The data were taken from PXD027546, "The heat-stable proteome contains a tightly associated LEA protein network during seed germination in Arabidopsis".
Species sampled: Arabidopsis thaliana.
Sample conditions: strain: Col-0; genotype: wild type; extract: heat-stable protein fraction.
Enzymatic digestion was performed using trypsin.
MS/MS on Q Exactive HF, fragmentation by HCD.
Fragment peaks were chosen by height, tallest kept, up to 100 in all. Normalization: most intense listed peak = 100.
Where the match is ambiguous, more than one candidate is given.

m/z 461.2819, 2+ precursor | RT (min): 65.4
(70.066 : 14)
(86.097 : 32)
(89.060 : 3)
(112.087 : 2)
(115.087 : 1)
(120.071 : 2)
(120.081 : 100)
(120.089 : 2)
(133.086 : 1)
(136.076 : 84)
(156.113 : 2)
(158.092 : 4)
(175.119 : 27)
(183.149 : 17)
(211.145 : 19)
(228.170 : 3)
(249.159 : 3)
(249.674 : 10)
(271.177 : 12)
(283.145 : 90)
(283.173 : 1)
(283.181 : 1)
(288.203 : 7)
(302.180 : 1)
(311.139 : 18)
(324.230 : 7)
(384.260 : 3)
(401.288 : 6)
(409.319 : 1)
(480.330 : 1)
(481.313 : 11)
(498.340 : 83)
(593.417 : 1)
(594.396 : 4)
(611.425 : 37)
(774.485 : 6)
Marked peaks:
  175.119 y1 +R
  288.203 y2 +L
  401.288 y3 +I
  498.340 y4 +P
  249.674 y4^2
  611.425 y5 +L
  774.485 y6 +Y
  311.139 b2 +FY
  158.092 y1-NH3
  271.177 y2-NH3
  384.260 y3-NH3
  480.330 y4-H2O
  481.313 y4-NH3
  594.396 y5-NH3
  283.145 a2
  183.149 internal LP-CO
  211.145 internal LP
  324.230 internal LPI
  70.066 imm. P
  86.097 imm. L/I
  112.087 imm. R-NH3
  120.081 imm. F
  136.076 imm. Y
Assignment: FYLPILR
Assignment confidence: confident, 99%
PTMs: none; Elemental formula: C47H72N10O9; Backbone bonds with an ion: 6 of 6; Protein match: Bifunctional inhibitor/plant lipid transfer protein/seed storage helical domain-containing protein (At5g55410, A0A654GB76); Taxon: Arabidopsis thaliana